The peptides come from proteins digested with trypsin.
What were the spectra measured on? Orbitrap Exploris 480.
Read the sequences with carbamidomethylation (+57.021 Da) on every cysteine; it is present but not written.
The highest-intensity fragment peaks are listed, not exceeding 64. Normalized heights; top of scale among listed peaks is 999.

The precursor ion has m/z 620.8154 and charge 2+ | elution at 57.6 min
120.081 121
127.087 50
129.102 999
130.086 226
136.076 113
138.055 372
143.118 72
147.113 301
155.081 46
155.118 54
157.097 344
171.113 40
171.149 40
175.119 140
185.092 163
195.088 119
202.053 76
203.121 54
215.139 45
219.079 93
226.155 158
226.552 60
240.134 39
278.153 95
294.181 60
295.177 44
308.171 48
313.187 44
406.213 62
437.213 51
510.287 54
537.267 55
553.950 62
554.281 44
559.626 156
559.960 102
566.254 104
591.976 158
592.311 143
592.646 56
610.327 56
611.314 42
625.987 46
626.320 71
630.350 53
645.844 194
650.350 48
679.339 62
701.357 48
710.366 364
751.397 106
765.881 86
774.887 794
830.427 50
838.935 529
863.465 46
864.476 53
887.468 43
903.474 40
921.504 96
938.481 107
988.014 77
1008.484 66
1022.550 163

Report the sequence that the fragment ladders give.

Given a precursor m/z of 620.8154 and a charge of 2+, the neutral mass equals 1239.616 Da.

The y ions, taken from the C-terminus, build up from water plus a proton (19.018):
y1 147.113: +128.095 = K
y2 294.181: +147.068 = F
y4 537.267: +243.086 = possibly D + Q, or E + N, or G + W
y5 650.350: +113.083 = L/I
y6 751.397: +101.047 = T
y7 864.476: +113.079 = L/I
y8 921.504: +57.028 = G
y9 1022.550: +101.046 = T
Going from the last y ion to the whole peptide (MH+): 218.07 = possibly A + M(+15.99), or M + S

Sequence with mass gaps: [218.07]TGLTL[243.086]FK. Mass does not tell L from I, so L stands for either.

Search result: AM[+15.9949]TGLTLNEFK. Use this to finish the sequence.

Gap 218.07 -> AM[+15.9949] (218.073)
Gap 243.086 -> NE (243.086)
Calculated mass 1239.617 Da; observed 1239.616 Da.

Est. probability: 0.99
Peak assignments: [(120.081, "imm(F)"), (129.102, "y1-H2O"), (130.086, "y1-NH3"), (147.113, "y1"), (155.081, "b2-CH4SO"), (219.079, "b2"), (294.181, "y2"), (537.267, "y4"), (650.350, "y5"), (751.397, "y6"), (864.476, "y7"), (921.504, "y8"), (1022.550, "y9")]